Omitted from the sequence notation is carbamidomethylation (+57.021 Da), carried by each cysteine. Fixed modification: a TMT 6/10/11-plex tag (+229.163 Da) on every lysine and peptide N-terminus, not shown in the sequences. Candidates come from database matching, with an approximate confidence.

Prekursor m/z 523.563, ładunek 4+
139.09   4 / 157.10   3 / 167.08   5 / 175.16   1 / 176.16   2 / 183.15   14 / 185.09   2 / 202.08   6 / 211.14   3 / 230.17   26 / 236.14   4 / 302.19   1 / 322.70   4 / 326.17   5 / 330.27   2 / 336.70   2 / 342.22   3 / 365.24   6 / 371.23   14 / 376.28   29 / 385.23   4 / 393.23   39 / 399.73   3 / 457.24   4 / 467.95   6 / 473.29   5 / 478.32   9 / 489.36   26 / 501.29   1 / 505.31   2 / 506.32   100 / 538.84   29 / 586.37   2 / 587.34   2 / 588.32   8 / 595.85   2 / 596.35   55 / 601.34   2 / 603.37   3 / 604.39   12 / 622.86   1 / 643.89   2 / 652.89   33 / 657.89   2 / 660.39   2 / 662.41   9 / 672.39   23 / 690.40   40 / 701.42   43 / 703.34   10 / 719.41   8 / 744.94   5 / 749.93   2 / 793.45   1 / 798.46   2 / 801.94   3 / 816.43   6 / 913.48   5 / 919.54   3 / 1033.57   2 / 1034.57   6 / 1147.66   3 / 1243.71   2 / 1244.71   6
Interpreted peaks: 376.28 (y1); 489.36 (y2); 604.39 (y3); 719.41 (y4); 538.84 (y5^2); 596.35 (y6^2); 652.89 (y7^2); 701.42 (y8^2); 467.95 (y8^3); 744.94 (y9^2); 393.23 (b1); 506.32 (b2); 603.37 (b3); 690.40 (b4); 801.94 (b10^2); 586.37 (y3-H2O); 587.34 (y6-H2O^2); 643.89 (y7-H2O^2); 672.39 (b4-H2O); 365.24 (a1); 478.32 (a2); 662.41 (a4); 157.10 (int. PS-CO); 167.08 (int. PS-H2O); 183.15 (int. LP-CO); 185.09 (int. PS); 211.14 (int. LP); 326.17 (int. PLD); 473.29 (int. DK); 588.32 (int. DKD); 703.34 (int. DKDD); 798.46 (int. PLDKD); 913.48 (int. PLDKDD); 230.17 (whole tag)
Peptide call: YLPSPLDKDDIK (firm)
Formula: C88[13C]12H162N17[15N]3O27
Bond coverage: 11 of 11
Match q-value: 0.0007
Protein: Elongation factor G (fusA, A0A1Z3W7D5)
Location: 290-301
Order not fixed by the main ion series: none

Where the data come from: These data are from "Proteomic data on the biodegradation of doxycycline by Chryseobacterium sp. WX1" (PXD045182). The sample under study is from Chryseobacterium sp. P567. Protease used: trypsin. Measured on Orbitrap Exploris 480 (HCD).